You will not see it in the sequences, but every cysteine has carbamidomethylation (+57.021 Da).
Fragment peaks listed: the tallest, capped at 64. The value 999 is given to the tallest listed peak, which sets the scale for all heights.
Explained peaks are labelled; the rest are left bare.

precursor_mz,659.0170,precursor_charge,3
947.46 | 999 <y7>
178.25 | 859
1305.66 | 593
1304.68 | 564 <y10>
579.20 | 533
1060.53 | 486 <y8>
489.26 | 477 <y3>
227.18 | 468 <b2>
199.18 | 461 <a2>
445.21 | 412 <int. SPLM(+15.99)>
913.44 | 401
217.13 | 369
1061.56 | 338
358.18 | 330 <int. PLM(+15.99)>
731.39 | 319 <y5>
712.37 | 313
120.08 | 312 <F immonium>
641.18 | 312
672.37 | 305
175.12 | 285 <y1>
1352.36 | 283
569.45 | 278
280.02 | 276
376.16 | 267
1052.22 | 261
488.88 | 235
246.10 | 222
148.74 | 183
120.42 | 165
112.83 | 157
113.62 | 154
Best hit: LISPLM(+15.99)PFISEELWQR [highly likely]
From protein: Valine--tRNA ligase (glp-4, Q9U1Q4)
Residues the ladder does not order: S3-M6, P7-F8, S10-E11, E12-L13, W14-Q15

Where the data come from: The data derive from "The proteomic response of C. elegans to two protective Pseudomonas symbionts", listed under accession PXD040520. Material from Caenorhabditis elegans was analysed. Sample conditions: material: whole body; genotype: wild type; treatment: Escherichia coli OP50 (control); time: 12 h post L4 (young adult); medium: peptone-free medium plates. Cleavage enzyme: trypsin. The fragmentation method was HCD, and the measurements were made on Orbitrap Fusion Lumos.